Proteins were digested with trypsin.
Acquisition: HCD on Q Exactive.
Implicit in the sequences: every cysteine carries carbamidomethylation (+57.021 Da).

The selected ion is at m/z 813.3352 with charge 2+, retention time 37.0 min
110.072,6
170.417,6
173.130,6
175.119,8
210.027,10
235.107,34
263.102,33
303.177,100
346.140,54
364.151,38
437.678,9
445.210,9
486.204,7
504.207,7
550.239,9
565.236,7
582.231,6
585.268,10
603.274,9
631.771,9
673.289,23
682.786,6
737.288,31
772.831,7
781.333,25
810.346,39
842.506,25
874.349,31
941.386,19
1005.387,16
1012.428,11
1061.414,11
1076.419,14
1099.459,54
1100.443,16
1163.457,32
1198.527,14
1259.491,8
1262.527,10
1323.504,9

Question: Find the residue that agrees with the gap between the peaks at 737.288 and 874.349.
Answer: The difference is 137.061, which corresponds to histidine (H), residue mass 137.059.

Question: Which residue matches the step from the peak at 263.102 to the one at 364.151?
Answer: The step is 101.049; threonine (T) has residue mass 101.048 and matches it.

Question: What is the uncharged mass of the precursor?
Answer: Take the m/z, subtract 1.00728, multiply what remains by 2, and you get 1624.656 Da.

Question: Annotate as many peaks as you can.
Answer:
m/z 175.119: y1 +R
m/z 303.177: y2 +Q
m/z 565.236: y4 +M(ox)D
m/z 737.288: y6 +GD
m/z 874.349: y7 +H
m/z 437.678: y7²⁺
m/z 1005.387: y8 +M
m/z 1076.419: y9 +A
m/z 1163.457: y10 +S
m/z 582.231: y10²⁺
m/z 1262.527: y11 +V
m/z 631.771: y11²⁺
m/z 263.102: b2 +DF
m/z 364.151: b3 +T
m/z 1323.504: b12
m/z 810.346: y7-CH4SO
m/z 941.386: y8-CH4SO
m/z 1012.428: y9-CH4SO
m/z 1099.459: y10-CH4SO
m/z 1198.527: y11-CH4SO
m/z 673.289: y12-H2O²⁺
m/z 346.140: b3-H2O
m/z 445.210: b4-H2O
m/z 603.274: b6-H2O
m/z 235.107: a2
m/z 110.072: immonium H

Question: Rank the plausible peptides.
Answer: DFTVSAMHGDM(ox)DQR (confidence 0.99)